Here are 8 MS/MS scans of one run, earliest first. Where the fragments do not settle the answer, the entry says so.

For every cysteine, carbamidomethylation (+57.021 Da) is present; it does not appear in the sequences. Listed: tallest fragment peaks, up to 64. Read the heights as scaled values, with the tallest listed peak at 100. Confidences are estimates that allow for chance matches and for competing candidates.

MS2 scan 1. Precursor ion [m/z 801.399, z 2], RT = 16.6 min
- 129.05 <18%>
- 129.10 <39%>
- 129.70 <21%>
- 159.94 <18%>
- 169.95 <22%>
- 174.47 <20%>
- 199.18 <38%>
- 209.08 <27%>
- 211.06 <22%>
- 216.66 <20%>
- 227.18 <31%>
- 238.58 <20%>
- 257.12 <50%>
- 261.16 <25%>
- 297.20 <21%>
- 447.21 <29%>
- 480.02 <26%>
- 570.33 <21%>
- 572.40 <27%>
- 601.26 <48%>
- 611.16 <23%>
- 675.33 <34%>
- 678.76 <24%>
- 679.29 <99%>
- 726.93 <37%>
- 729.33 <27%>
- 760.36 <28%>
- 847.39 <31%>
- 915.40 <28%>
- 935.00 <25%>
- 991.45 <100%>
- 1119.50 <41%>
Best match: LIQQQGSSGGAQGEGGK (confidence 0.90)
PTMs: none
Protein match: Outer-arm dynein beta (GL50803_0017243A, A0A644F2E5)
Taxon: Giardia intestinalis
Termini: one end was not made by the enzyme
Matched peaks: y1-18 (129.10), a2 (199.18), b2 (227.18), int GAQ (257.12), y3 (261.16), y5 (447.21), y9 (760.36), y10 (847.39), y12 (991.45), y13 (1119.50)

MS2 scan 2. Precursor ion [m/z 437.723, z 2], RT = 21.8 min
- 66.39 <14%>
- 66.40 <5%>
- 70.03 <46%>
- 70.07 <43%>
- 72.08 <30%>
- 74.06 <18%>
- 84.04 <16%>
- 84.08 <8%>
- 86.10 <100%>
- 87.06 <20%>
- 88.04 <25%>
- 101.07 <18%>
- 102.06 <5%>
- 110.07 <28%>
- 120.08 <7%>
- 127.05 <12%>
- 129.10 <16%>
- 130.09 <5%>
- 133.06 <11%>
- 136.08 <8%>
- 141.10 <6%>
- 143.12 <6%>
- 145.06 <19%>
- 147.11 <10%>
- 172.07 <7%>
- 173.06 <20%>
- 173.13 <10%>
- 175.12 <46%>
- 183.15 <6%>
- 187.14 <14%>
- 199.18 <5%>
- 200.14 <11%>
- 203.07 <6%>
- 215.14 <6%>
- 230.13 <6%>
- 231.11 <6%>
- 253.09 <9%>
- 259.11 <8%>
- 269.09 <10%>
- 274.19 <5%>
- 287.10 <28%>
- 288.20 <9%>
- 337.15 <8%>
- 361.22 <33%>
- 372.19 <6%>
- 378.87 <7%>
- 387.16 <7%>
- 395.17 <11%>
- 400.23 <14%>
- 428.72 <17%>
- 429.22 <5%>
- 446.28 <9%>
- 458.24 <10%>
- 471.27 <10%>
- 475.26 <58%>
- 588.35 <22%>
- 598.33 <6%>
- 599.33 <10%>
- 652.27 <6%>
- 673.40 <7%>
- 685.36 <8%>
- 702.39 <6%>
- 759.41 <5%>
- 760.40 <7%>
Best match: N[Deamidated]GNLNSVR (confidence 0.98)
PTMs: deamidation on N1
Protein match: Ankyrin repeat protein 1 (GL50803_0017060, A8B820)
Taxon: Giardia intestinalis
Matched peaks: immonium V (72.08), immonium L/I (86.10), immonium N (87.06), a1 (88.04), a2 (145.06), int GN (172.07), b2 (173.06), y1 (175.12), a3 (259.11), b3-18 (269.09), y2 (274.19), b3 (287.10), y3 (361.22), y4-17 (458.24), y4 (475.26), y5 (588.35), y6-17 (685.36), y6 (702.39), y7 (759.41)

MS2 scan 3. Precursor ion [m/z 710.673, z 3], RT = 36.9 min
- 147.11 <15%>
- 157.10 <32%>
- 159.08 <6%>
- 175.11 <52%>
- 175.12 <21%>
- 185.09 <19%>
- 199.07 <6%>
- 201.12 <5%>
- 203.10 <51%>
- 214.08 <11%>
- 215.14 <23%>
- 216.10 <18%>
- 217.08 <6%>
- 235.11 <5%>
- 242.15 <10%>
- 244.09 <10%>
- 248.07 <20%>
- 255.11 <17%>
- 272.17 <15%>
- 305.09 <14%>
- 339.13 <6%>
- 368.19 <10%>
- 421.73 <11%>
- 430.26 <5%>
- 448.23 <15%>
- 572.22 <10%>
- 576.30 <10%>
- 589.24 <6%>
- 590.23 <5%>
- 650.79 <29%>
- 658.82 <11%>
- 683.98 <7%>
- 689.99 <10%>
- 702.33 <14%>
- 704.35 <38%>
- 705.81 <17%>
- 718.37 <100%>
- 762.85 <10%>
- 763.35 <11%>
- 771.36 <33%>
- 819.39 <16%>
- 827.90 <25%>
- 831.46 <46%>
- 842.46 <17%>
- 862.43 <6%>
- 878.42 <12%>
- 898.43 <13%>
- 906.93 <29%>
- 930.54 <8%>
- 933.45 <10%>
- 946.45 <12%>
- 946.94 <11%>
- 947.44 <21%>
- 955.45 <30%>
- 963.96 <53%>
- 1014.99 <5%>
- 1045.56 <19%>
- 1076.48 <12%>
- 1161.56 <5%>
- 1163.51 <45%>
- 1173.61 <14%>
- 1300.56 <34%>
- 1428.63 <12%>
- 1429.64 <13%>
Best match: TTNGTIIQHSEQDQQCIR selected as M+1 (confidence 0.99)
PTMs: only the fixed ones
Protein match: Uncharacterized protein (GL50803_0090434, A8B724)
Taxon: Giardia intestinalis
Matched peaks: int GT (159.08), a2 (175.11), y1 (175.12), b2-18 (185.09), int SE-18 (199.07), b2 (203.10), int TI (215.14), int TN (216.10), int SE (217.08), int IQ (242.15), int QD (244.09), y3 (448.23), y4 (576.30), y10^2 (650.79), y5 (704.35), y11-18^2 (705.81), y12-17^2 (762.85), y12-17^2 M+1 (763.35), y12^2 (771.36), y6 (819.39), y13^2 (827.90), y14^2 (878.42), y15-17^2 (898.43), y15^2 (906.93), y7 (947.44), y16-17^2 (955.45), y16^2 (963.96), y8 (1076.48), y9 (1163.51), y10 (1300.56), y11 (1428.63), y11 M+1 (1429.64)

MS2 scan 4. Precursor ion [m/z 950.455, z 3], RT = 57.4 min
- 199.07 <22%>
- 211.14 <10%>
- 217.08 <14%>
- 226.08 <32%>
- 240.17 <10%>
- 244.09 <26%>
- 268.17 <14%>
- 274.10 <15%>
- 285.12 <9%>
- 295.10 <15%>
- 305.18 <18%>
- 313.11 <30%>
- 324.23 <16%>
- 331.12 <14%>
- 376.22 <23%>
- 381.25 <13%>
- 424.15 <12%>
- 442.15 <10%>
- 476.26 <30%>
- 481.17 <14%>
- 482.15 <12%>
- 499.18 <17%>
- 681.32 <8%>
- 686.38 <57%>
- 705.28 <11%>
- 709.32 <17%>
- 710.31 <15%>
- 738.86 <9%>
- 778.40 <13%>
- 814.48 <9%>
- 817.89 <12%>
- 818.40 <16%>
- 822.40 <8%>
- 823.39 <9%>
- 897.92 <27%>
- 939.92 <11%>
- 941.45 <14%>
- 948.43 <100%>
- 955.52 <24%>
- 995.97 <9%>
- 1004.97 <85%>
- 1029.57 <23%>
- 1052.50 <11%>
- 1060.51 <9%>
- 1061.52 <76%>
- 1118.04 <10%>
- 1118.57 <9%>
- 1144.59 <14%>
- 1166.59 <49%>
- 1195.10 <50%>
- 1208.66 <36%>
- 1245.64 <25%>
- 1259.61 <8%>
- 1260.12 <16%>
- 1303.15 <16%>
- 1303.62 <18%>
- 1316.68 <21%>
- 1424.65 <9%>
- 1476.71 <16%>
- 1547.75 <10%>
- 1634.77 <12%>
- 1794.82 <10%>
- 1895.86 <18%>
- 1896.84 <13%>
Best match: ENSEGPILITCSACATDTNKPNVAGTK selected as M+1 (confidence 0.99)
PTMs: only the fixed ones
Protein match: VSP (GL50803_00103992, A8B5B4)
Taxon: Giardia intestinalis
Matched peaks: int SE-18 (199.07), int PI (211.14), int SE (217.08), b2-18 (226.08), b2 (244.09), int GPI (268.17), int SEG (274.10), y3 (305.18), b3-18 (313.11), int PIL (324.23), b3 (331.12), y4 (376.22), int GPIL (381.25), b4-18 (442.15), b5-18 (499.18), y7 (686.38), b7-18 (709.32), b7-17 (710.31), y14^2 (738.86), y8 (814.48), y16^2 (817.89), y16^2 M+1 (818.40), b8-18 (822.40), b8-17 (823.39), y17^2 (897.92), y18-17^2 (939.92), y18^2 (948.43), y19-18^2 (995.97), y19^2 (1004.97), y10 (1029.57), y20-18^2 (1052.50), y20^2 (1061.52), y21^2 (1118.04), y11 (1144.59), y22^2 (1166.59), y23^2 (1195.10), y12 (1245.64), y24^2 (1259.61), y24^2 M+1 (1260.12), y25^2 (1303.15), y13 (1316.68), y14 (1476.71), y15 (1547.75), y16 (1634.77), y17 (1794.82), y18 (1895.86)

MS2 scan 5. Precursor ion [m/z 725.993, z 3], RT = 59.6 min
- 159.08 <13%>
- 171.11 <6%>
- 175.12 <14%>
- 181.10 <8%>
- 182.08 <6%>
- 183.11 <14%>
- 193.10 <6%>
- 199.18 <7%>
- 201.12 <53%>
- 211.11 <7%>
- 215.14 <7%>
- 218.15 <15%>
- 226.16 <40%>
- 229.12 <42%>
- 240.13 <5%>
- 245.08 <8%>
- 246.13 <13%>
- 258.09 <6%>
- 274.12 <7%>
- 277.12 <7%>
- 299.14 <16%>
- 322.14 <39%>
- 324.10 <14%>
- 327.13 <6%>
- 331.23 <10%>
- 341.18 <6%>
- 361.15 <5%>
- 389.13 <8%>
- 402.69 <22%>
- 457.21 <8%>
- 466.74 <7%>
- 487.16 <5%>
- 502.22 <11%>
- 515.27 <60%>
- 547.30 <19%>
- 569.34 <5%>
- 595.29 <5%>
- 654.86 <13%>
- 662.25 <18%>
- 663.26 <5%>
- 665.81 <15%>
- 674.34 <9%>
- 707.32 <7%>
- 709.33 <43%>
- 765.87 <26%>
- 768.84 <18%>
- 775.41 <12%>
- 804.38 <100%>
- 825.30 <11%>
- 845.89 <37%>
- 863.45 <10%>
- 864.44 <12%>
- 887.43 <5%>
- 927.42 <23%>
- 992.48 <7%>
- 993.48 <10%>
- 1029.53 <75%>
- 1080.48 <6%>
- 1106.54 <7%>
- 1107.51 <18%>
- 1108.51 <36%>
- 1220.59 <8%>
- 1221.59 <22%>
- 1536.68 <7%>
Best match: TGYYCLSGEDPKPCPAGFR selected as M+1 (confidence 0.99)
PTMs: only the fixed ones
Protein match: Uncharacterized protein (GL50803_0016916, A8B9I2)
Taxon: Giardia intestinalis
Matched peaks: b2 (159.08), y1 (175.12), int LS-18 (183.11), int LS (201.12), int PK (226.16), int ED (245.08), int YY-28 (299.14), b3 (322.14), int YC (324.10), int YY (327.13), int DPK (341.18), int CLS (361.15), int SGED (389.13), y7^2 (402.69), y8^2 (466.74), int YYC (487.16), y9^2 (515.27), y5 (547.30), y12^2 (665.81), y6 (707.32), y13^2 (709.33), y14^2 (765.87), y7 (804.38), y15^2 (845.89), y16^2 (927.42), y9 (1029.53)

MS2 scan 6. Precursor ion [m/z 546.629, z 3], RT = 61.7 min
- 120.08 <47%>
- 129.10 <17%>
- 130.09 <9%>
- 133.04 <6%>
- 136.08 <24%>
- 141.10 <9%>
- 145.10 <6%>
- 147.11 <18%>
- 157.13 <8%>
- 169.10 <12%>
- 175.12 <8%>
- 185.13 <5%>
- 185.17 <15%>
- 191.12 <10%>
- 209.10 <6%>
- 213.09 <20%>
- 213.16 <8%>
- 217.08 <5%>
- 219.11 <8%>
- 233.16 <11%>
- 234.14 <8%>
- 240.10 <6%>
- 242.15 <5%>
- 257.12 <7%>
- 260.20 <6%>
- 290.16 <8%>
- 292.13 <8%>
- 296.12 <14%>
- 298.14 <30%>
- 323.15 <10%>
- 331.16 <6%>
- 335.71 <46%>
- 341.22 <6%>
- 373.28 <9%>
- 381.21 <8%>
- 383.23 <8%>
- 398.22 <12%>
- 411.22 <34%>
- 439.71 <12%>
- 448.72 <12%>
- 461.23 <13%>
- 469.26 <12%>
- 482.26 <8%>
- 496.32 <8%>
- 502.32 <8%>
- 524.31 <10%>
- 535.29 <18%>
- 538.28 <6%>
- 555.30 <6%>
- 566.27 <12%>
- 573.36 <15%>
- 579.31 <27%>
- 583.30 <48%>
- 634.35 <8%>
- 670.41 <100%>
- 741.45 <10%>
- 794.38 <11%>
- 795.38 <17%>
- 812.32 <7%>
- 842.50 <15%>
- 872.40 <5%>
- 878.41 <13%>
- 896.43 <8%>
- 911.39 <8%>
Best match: FLHANPDTAPAELLK selected as M+1 (confidence 0.99)
PTMs: none
Protein match: Vacuolar protein sorting 35 (GL50803_0023833, E2RU45)
Taxon: Giardia intestinalis
Matched peaks: immonium F (120.08), y1-18 (129.10), y1-17 (130.09), int AP-28 (141.10), y1 (147.11), int AP (169.10), int HA (209.10), int PD (213.09), int DT (217.08), a2 (233.16), y2 (260.20), int PAE (298.14), int HAN (323.15), y6^2 (335.71), y3 (373.28), b3 (398.22), int PAEL (411.22), b8-18^2 (439.71), b8^2 (448.72), b4 (469.26), y4 (502.32), int PAELL (524.31), a5 (555.30), b5-17 (566.27), y5 (573.36), b5 (583.30), y6 (670.41), y7 (741.45), b7 (795.38), y8 (842.50), b8-18 (878.41), b8 (896.43)

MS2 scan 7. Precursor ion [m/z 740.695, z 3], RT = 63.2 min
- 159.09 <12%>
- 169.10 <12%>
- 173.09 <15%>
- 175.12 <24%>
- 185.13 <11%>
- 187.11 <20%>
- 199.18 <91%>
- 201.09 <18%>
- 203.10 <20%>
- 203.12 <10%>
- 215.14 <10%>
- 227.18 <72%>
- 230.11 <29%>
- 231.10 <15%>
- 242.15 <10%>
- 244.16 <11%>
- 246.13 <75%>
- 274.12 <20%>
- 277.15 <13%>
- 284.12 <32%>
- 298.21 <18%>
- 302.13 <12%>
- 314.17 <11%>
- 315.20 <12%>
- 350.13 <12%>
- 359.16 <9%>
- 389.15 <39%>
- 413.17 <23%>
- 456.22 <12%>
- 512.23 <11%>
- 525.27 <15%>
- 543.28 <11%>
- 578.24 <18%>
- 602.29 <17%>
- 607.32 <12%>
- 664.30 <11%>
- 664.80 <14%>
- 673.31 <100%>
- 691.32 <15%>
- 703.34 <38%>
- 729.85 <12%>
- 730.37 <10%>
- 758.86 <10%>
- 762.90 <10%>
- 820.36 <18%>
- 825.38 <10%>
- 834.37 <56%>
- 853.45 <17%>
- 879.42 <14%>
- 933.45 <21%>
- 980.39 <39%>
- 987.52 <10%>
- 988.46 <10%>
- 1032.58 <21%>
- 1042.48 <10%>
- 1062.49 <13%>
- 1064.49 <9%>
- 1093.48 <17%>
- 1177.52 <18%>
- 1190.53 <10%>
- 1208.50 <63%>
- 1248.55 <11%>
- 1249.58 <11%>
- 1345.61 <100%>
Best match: unidentified

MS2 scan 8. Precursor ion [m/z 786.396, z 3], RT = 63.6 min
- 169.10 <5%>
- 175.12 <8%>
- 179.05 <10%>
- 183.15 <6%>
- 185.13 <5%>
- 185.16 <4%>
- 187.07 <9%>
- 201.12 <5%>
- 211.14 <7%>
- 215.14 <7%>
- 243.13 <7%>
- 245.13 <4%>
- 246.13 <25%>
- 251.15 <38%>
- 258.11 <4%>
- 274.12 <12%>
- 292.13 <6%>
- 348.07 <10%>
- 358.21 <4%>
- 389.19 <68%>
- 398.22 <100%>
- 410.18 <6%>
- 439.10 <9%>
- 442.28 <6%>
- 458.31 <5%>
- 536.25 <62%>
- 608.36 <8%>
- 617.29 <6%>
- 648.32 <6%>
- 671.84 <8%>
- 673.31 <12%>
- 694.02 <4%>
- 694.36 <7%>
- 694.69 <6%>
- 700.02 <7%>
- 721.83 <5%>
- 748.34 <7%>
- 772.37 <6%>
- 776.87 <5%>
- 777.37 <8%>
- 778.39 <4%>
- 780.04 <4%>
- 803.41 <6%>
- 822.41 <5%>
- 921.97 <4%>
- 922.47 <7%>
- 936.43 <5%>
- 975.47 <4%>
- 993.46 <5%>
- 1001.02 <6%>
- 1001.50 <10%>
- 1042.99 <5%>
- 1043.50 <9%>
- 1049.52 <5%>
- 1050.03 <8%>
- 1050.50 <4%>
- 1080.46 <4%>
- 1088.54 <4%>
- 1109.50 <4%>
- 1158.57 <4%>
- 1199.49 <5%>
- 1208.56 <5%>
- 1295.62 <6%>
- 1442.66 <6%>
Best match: ADAPGTSITFVHDNAQEQNVLK selected as M+2 (confidence 0.55)
Matched peaks: b2 (187.07), b3 (258.11), y11^2 (648.32), y19^3 (700.02), precursor-17^3 (780.04), y16^2 (921.97), y16^2 M+1 (922.47), y18^2 (1001.02), y19^2 (1049.52), y19^2 M+1 (1050.03), y10 (1158.57), y11 (1295.62)

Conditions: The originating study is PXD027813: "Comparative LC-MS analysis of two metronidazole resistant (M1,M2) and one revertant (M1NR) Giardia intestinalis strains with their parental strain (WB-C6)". Biological source: Giardia lamblia ATCC 50803. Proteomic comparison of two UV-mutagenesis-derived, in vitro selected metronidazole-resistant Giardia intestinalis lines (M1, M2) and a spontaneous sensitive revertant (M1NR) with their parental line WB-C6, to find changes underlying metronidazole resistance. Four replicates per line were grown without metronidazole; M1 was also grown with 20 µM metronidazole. Conditions of this sample: material: trophozoite cells; medium: TYI-S-33; strain: WB-C6; genotype: parental, metronidazole sensitive. The protease here was trypsin. For these measurements the instrument was Q Exactive Plus and fragmentation was done by HCD.